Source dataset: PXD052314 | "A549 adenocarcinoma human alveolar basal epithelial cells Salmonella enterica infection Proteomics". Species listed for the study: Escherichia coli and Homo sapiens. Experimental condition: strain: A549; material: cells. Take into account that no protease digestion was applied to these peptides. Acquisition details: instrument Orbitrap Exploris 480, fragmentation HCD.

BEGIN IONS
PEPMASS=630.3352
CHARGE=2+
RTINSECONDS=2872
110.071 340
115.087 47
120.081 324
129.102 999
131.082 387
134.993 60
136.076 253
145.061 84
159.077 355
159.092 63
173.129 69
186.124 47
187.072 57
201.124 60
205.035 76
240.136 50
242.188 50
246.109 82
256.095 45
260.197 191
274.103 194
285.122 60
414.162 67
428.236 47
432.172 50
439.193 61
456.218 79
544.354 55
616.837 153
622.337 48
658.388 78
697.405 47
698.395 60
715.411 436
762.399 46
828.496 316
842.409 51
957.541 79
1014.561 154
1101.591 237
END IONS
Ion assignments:
y2 +KL: 260.197
y6: 658.388
y7 +G: 715.411
y8 +L: 828.496
y9 +E: 957.541
y10 +G: 1014.561
y11 +S: 1101.591
b2 +SA: 159.077
b3 +S: 246.109
b5 +GE: 432.172
y2-H2O: 242.188
b4-H2O: 285.122
b5-H2O: 414.162
a2: 131.082
SG internal: 145.061
GE internal: 187.072
SGE-H2O internal: 256.095
SGE internal: 274.103
Likeliest peptide: SASGELGNGNIKL
Confidence: 0.99
PTMs: none | Share of listed intensity explained: 49% | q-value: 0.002 | Neutral mass: 1258.656 Da | Order not shown by the fragments: S1-A2, N8-I11, K12-L13